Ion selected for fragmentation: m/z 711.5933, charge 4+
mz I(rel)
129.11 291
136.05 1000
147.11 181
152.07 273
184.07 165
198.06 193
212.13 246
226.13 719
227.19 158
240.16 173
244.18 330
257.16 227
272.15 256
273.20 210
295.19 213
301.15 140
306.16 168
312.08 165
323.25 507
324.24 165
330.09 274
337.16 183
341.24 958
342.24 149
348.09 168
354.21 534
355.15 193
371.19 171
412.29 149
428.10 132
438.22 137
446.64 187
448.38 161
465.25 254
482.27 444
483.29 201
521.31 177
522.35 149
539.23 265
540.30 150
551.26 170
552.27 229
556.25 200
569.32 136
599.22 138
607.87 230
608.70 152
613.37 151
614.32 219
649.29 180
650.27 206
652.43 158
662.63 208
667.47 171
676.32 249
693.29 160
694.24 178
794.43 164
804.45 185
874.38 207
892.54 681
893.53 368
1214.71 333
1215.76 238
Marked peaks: -
Candidates: no reliable match
Measured neutral mass: 2842.344 Da

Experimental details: Sample source (organism): Mus musculus. Acquisition instrument: Orbitrap Fusion Lumos. The fragment scans are low resolution (about ±0.5 m/z).